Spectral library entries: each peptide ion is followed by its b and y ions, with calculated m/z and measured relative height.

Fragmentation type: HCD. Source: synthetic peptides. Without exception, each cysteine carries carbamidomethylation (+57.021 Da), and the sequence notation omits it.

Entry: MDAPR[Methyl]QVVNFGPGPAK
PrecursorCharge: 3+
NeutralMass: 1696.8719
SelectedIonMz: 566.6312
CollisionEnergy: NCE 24
ProductMz, relative abundance, label
147.113, 10, y1
235.142, 20, y5^2+
247.075, 300, b2
263.653, 10, y6^2+
315.203, 20, y3
318.112, 130, b3
337.187, 40, y7^2+
357.174, 80, b6^2+
372.224, 20, y4
394.208, 40, y8^2+
406.708, 300, b7^2+
443.743, 50, y9^2+
456.242, 230, b8^2+
469.277, 160, y5
513.263, 150, b9^2+
526.298, 370, y6
586.798, 80, b10^2+
615.308, 50, b11^2+
642.365, 70, y12^2+
673.367, 240, y7
690.891, 520, y13^2+
692.346, 20, b13^2+
713.340, 60, b6
726.410, 730, y14^2+
776.390, 20, b15^2+
783.923, 1000, y15^2+
787.410, 660, y8
812.408, 230, b7
886.478, 140, y9
911.477, 120, b8
985.547, 10, y10
1025.520, 70, b9

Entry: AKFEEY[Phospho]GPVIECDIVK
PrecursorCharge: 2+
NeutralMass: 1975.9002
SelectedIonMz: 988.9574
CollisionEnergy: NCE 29
ProductMz, relative abundance, label
147.113, 390, y1
200.139, 600, b2
246.181, 430, y2
347.208, 400, b3
359.265, 250, y3
474.292, 170, y4
476.250, 290, b4
605.293, 220, b5
634.323, 430, y5
672.300, 50, b11^2+
763.365, 1000, y6
809.828, 190, b13^2+
848.323, 360, b6
866.370, 50, b14^2+
876.450, 740, y7
889.391, 320, y14^2+
905.344, 260, b7
953.439, 190, y15^2+
1072.571, 650, y9
1101.465, 620, b9
1129.592, 990, y10
1214.549, 670, b10
1343.592, 290, b11
1372.622, 530, y11
1501.664, 170, y12
1618.650, 220, b13
1630.707, 140, y13
1731.734, 170, b14
1777.775, 270, y14
1830.802, 50, b15

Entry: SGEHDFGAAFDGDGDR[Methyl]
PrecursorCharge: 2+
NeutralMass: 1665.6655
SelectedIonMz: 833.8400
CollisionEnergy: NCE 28
ProductMz, relative abundance, label
189.135, 330, y1
361.183, 740, y3
411.162, 470, b4
476.210, 30, y4
526.189, 890, b5
533.231, 730, y5
648.258, 180, y6
673.258, 430, b6
697.292, 770, y13^2+
730.279, 180, b7
761.813, 40, y14^2+
795.327, 330, y7
801.316, 330, b8
866.364, 550, y8
872.353, 220, b9
937.401, 240, y9
994.422, 1000, y10
1019.422, 90, b10
1134.449, 240, b11
1141.491, 760, y11
1256.518, 650, y12
1306.497, 150, b13